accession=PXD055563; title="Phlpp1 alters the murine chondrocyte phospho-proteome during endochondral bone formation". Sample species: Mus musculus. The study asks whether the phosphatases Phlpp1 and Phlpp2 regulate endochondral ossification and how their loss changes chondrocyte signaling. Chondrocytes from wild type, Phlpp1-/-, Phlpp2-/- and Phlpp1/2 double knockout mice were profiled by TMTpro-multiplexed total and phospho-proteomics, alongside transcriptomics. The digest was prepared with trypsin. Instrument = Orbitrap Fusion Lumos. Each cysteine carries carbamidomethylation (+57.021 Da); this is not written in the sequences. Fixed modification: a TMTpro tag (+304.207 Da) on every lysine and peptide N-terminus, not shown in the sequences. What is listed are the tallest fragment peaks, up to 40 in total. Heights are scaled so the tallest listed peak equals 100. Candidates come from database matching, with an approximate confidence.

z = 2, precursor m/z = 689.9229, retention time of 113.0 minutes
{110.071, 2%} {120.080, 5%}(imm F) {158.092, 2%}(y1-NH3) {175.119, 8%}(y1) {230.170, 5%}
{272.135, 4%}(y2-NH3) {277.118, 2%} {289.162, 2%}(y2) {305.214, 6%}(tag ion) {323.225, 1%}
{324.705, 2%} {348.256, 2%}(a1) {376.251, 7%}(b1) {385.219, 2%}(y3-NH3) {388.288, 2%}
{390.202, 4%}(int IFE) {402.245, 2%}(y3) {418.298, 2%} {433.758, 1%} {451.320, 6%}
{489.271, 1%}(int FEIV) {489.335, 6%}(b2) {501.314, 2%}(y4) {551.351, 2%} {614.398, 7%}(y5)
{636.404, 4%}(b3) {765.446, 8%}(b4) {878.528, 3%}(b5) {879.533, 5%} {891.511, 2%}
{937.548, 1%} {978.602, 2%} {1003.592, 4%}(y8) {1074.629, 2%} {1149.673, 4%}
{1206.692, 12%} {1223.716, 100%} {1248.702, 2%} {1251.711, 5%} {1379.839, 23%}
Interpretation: AIFEIVLNR
Confidence: 0.99
Lower-ranked matches: nothing close
Modified residues: only the fixed ones | Molecular formula: C58[13C]7H108N14[15N]2O16 | Monoisotopic mass: 1377.8305 Da | Intensity explained: 29% | Bonds covered: 8 of 8 | From protein: U5 small nuclear ribonucleoprotein 200 kDa helicase (Snrnp200, Q6P4T2)